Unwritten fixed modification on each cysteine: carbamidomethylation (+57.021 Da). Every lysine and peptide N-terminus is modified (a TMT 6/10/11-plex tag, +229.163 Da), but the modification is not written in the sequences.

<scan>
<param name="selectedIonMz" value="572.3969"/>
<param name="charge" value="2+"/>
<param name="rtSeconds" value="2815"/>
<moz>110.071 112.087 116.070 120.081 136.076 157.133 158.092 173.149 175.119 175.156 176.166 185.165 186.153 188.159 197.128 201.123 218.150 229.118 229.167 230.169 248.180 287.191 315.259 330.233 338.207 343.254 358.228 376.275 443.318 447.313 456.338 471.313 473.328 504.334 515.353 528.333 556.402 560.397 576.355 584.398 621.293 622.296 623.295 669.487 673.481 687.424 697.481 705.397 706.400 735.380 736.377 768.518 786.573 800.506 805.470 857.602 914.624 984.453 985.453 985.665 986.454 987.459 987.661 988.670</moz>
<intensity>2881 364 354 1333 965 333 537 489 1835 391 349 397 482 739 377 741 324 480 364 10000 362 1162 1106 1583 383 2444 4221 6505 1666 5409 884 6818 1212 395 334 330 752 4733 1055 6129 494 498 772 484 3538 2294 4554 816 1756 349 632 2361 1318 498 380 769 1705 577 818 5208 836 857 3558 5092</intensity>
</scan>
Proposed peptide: GAIILAK (prob. 0.99)
Molecular formula: C48[13C]8H100N10[15N]2O12
Mass error: -0.0 ppm
Share of listed intensity explained: 56%
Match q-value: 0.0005
Annotation:
mz,ion
230.169,intact tag
287.191,b1
330.233,a2
358.228,b2
376.275,y1
443.318,a3
447.313,y2
471.313,b3
556.402,a4
560.397,y3
584.398,b4
669.487,a5
673.481,y4
697.481,b5
768.518,b6
786.573,y5
857.602,y6

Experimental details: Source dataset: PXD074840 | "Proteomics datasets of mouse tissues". Sample origin: Mus musculus. Protease for the digest: trypsin. Spectra were recorded on Orbitrap Exploris 240 using HCD fragmentation.